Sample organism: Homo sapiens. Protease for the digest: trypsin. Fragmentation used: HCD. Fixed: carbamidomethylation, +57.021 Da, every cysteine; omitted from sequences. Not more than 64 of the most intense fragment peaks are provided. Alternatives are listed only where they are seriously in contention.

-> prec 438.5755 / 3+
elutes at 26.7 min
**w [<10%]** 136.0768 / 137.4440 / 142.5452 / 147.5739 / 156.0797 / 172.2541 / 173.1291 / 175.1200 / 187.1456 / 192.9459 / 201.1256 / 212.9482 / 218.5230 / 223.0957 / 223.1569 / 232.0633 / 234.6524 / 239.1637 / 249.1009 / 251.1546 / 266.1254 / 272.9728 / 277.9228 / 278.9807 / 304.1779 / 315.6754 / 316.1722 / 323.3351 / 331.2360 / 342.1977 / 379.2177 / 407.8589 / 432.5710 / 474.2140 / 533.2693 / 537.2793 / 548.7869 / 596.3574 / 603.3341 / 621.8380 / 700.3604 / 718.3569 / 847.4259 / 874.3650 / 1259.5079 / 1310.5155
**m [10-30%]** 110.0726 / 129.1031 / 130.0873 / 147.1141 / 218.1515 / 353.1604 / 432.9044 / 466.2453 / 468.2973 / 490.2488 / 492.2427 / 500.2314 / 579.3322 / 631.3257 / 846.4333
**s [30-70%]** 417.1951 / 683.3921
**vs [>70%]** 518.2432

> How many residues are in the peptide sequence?
11 residues in total.

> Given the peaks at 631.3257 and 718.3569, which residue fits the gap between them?
Here the gap is 87.0312, a match for serine (S) with its residue mass of 87.0320.

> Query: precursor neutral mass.
From (m/z − 1.00728) × 3 we get 1312.705 Da.

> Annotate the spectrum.
H immonium at 110.07, y1-H2O at 129.10, y1-NH3 at 130.09, y1 at 147.11, y2-NH3 at 201.13, y2 at 218.15, int(HI-CO) at 223.16, y4++ at 234.65, int(HI) at 251.15, int(QH) at 266.13, y3 at 331.24, y6++ at 342.20, int(SQH) at 353.16, b3 at 417.20, p-H2O+++ at 432.57, p-NH3+++ at 432.90, int(ISQH) at 466.25, y4 at 468.30, a4 at 490.25, b8++ at 492.24, b4-H2O at 500.23, b4 at 518.24, b9++ at 548.79, y5-NH3 at 579.33, y5 at 596.36, a5 at 603.33, b5 at 631.33, y6 at 683.39, b6 at 718.36

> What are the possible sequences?
RMETISQHIAK
Estimated probability: 99%

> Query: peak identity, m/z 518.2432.
m/z 518.2432 is labelled b4, which refers to the first 4 residues (RMET), charge 1+.

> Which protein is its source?
Globoside alpha-1,3-N-acetylgalactosaminyltransferase 1 (GBGT1, Q8N5D6), residues 183 to 193.

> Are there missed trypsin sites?
1, located after R1.

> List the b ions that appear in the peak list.
b3, b4, b5, b6, b8 and b9.